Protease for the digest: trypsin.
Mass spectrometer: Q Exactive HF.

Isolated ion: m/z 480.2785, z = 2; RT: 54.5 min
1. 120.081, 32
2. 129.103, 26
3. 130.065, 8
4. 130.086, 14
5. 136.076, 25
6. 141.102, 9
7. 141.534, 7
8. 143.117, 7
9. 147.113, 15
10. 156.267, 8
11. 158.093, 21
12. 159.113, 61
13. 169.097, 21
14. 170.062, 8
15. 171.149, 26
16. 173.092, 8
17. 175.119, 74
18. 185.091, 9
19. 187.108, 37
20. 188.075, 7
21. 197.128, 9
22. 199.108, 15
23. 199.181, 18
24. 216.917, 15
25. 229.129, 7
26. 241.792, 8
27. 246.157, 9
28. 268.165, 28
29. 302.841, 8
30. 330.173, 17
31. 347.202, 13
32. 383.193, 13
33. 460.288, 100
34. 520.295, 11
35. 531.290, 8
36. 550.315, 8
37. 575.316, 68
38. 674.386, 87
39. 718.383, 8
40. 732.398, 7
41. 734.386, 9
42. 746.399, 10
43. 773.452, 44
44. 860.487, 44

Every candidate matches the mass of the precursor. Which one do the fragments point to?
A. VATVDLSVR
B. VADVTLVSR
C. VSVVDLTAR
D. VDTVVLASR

Choose C, VSVVDLTAR.

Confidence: firm, 99%
Peak identities:
mz,ion
175.119,y1+
246.157,y2+
347.202,y3+
460.288,y4+
575.316,y5+
674.386,y6+
773.452,y7+
860.487,y8+
187.108,b2+
158.093,y1-NH3+
229.129,y2-NH3+
330.173,y3-NH3+
169.097,b2-H2O+
268.165,b3-H2O+
159.113,a2+
173.092,int(TA)